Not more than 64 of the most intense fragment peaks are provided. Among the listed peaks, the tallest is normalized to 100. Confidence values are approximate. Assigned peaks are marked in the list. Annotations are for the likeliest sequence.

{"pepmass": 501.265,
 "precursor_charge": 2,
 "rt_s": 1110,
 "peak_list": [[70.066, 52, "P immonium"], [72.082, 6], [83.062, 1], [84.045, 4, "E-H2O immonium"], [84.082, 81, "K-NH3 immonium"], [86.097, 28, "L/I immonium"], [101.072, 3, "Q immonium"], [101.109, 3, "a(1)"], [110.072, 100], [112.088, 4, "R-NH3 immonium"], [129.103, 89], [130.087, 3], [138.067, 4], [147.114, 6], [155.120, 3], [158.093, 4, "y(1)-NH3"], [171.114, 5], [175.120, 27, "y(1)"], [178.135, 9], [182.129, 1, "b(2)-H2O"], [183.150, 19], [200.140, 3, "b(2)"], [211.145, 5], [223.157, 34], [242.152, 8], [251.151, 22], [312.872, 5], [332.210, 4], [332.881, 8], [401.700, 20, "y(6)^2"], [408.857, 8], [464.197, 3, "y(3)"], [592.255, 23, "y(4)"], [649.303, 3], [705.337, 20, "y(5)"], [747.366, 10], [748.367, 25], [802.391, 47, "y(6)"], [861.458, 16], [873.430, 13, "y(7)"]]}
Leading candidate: KAPLQC(cam)ER (secure, 99%)
Elemental formula: C41H72N14O13S
Theoretical neutral mass: 1000.5124 Da
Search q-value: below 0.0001

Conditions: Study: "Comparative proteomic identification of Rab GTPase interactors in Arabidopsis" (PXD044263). Sample organism: Arabidopsis thaliana. Experimental condition: strain: Col-0; material: roots; treatment: naphthyl acetic acid; dose: 5 µM; time: 3 days after treatment (17 days growth); medium: 0.3x Murashige and Skoog, 1% sucrose, liquid; extract: anti-GFP co-immunoprecipitation of crosslinked microsomes. Enzyme used for proteolysis: trypsin. The instrument in this experiment was Q Exactive.